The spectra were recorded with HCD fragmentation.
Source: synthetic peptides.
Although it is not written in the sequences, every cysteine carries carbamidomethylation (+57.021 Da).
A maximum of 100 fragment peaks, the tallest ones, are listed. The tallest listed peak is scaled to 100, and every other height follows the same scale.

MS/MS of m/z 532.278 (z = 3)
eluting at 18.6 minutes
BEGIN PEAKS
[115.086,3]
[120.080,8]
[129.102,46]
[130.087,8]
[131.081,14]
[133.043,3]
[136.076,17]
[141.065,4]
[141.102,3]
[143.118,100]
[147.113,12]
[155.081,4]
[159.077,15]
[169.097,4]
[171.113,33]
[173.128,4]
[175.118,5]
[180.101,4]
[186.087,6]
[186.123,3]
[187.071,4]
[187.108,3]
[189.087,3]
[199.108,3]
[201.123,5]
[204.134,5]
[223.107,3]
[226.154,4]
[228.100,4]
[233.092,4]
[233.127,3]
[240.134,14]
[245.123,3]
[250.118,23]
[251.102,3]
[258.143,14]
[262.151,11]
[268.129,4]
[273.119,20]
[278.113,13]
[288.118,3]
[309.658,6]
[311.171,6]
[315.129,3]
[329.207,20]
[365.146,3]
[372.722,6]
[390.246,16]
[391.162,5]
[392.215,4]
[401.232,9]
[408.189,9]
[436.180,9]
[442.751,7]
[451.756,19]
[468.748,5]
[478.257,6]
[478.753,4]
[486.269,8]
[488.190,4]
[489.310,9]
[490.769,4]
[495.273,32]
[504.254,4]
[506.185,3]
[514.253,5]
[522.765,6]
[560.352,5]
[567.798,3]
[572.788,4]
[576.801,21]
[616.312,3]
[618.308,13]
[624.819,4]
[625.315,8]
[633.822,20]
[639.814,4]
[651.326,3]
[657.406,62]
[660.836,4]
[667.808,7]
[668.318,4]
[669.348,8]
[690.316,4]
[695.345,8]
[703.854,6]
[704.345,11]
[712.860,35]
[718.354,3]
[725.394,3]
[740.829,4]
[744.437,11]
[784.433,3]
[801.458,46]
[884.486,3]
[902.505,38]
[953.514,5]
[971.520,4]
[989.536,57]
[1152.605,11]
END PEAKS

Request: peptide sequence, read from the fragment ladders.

Since the precursor at m/z 532.278 has charge 3+, its neutral mass is 1593.812 Da.

Starting from water plus a proton (19.018), the y series reads from the C-terminus:
y1 175.118: +156.100 = R
y2 262.151: +87.033 = S
y3 390.246: +128.095 = K
y4 489.310: +99.064 = V
y5 560.352: +71.042 = A
y6 657.406: +97.054 = P
y7 744.437: +87.031 = S
y8 801.458: +57.021 = G
y9 902.505: +101.047 = T
y10 989.536: +87.031 = S
y11 1152.605: +163.069 = Y
Gap between the last y ion and the whole peptide (MH+): 442.21 = an unread stretch

We read the b series from the N-terminus, starting from a proton (1.007):
b2 171.113: +170.106 = maybe A + V, or G + L/I; order not shown
b3 258.143: +87.030 = S

b 258.143 plus y 1152.605 differs from the neutral mass plus two protons by 185.08 = maybe A + N, or G + Q; order not shown

Sequence with mass gaps: [170.106]S[185.08]YSTGSPAVKSR.

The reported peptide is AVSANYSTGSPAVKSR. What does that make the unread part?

AV weighs 170.106, for the gap of 170.106.
AN weighs 185.080, for the gap of 185.08.
The peptide's calculated mass is 1593.811 Da.

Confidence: very high
Marked peaks:
131.081	int(SA-CO)
136.076	immonium Y
141.065	int(SA-H2O)
141.102	int(PA-CO)
143.118	a2
159.077	int(SA)
169.097	int(PA)
171.113	b2
175.118	y1
186.087	int(AN)
187.108	int(VS)
189.087	int(ST)
223.107	int(YS-CO)
233.092	int(YS-H2O)
240.134	b3-H2O
245.123	y2-NH3
250.118	int(NY-CO)
251.102	int(YS)
258.143	b3
262.151	y2
273.119	int(SAN)
278.113	int(NY)
311.171	b4-H2O
329.207	y6^2+
365.146	int(NYS)
372.722	y7^2+
390.246	y3
401.232	y8^2+
436.180	int(SANY)
442.751	y9-H2O^2+
451.756	y9^2+
486.269	y10-H2O^2+
489.310	y4
495.273	y10^2+
560.352	y5
567.798	y11-H2O^2+
576.801	y11^2+
624.819	y12-H2O^2+
625.315	y12-NH3^2+
633.822	y12^2+
657.406	y6
660.836	y13-NH3^2+
669.348	y13^2+
703.854	y14-H2O^2+
704.345	y14-NH3^2+
712.860	y14^2+
744.437	y7
784.433	y8-NH3
801.458	y8
902.505	y9
971.520	y10-H2O
989.536	y10
1152.605	y11